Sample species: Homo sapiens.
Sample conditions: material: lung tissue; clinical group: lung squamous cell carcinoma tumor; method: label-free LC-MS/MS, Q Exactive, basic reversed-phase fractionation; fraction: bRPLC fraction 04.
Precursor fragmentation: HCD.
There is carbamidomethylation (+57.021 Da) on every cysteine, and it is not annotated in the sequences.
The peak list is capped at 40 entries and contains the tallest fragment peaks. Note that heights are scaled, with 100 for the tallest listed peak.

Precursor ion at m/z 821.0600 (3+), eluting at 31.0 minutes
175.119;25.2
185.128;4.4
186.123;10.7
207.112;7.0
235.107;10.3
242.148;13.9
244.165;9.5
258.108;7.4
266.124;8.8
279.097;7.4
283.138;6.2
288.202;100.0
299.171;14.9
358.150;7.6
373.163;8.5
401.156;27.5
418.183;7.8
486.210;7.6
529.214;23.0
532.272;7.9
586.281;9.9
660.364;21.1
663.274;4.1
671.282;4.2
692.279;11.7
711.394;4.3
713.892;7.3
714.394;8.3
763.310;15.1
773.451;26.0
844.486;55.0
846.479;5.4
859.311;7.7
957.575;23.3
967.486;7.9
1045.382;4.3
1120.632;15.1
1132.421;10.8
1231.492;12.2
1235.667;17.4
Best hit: [Carbamyl]-GYHQYAYDGKDYIALKEDLR
Reliability: good
Close rivals: none
Modified residues: carbamylation on the N-terminus; Elemental formula: C111H161N29O35; Calculated monoisotopic mass: 2460.1710 Da; Error: -5.2 ppm; Intensity explained: 73%; Cleavages seen: 13 of 19
Peak annotations: 175.119 y1, 185.128 int IA, 186.123 int GK, 207.112 int YA-CO, 235.107 int YA, 266.124 int HQ, 279.097 int YD, 288.202 y2, 373.163 a3, 401.156 b3, 529.214 b4, 532.272 y4, 660.364 y5, 671.282 b11++, 692.279 b5, 763.310 b6, 773.451 y6, 844.486 y7, 957.575 y8, 1120.632 y9, 1235.667 y10